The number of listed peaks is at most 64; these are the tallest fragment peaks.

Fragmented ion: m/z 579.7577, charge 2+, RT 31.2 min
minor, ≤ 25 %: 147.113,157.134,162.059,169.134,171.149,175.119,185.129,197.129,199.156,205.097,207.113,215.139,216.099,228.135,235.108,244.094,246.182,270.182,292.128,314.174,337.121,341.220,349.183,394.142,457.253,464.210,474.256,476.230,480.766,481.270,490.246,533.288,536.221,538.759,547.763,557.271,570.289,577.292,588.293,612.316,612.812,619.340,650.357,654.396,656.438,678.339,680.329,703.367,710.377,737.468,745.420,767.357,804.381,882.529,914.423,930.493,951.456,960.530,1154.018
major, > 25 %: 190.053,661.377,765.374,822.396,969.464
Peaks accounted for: 162.059 [a1], 175.119 [y1], 190.053 [b1], 197.129 [internal-TL-H2O], 205.097 [internal-FG], 215.139 [internal-TL], 292.128 [internal-FGS], 337.121 [b2], 349.183 [y3], 394.142 [b3], 464.210 [y4], 476.230 [y9-H2O^2], 547.763 [parent-CH4SO^2], 577.292 [y5], 678.339 [y6], 765.374 [y7], 804.381 [y8-H2O], 822.396 [y8], 951.456 [y9-H2O], 969.464 [y9]
Putative IDs:
- (ac)-M(ox)FGSTLDSSR (prob. 99%)
Modifications: acetylation on the N-terminus and oxidation on M1 | Monoisotopic mass: 1157.5023 Da | Matched intensity: 57% | Neutral mass: 1157.501 Da | Order not fixed by the main ion series: none

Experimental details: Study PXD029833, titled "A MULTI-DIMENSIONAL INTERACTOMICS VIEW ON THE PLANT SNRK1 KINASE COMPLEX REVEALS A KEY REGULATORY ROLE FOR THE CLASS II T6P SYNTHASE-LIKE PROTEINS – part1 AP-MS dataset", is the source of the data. This sample is of Arabidopsis thaliana origin. The protease used was trypsin.